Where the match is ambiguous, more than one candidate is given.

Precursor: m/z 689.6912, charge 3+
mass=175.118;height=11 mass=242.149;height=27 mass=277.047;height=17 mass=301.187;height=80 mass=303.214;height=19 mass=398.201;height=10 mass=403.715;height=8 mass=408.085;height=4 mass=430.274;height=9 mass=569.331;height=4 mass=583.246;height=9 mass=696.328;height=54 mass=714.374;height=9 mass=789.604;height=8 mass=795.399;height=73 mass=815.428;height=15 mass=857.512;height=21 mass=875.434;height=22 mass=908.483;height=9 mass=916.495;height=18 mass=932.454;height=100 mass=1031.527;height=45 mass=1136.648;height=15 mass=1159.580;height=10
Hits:
#1 HGETSALVLQVGGSWDALAR 0.90
Modifications: none
Calculated monoisotopic mass: 2066.0545 Da
Precursor mass error: -1.3 ppm
Explained intensity: 63%
Bonds covered: 9 of 19
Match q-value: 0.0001
Protein: Glycine cleavage system transcriptional repressor (PP_1236, Q88NH3)
Location: 46-65
Observed mass: 2066.052 Da
Peaks accounted for:
175.12  y1
242.15  internal LQ
398.20  b8^2
430.27  y4
583.25  b6
696.33  b7
795.40  b8
875.43  y8
908.48  b9
932.45  y9
1031.53  y10
1159.58  y11

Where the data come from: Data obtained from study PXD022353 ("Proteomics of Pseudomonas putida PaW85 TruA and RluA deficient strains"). Derived from Pseudomonas putida KT2440. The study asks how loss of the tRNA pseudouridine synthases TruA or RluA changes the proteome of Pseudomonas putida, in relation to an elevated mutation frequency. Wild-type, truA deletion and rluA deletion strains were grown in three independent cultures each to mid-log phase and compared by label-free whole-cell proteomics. Sample conditions: strain: PaW85 (KT2440 isogenic); material: whole cells; genotype: wild type; medium: M9 glucose + casamino acids; time: mid-log phase. Protease: trypsin. Instrument: LTQ Orbitrap XL.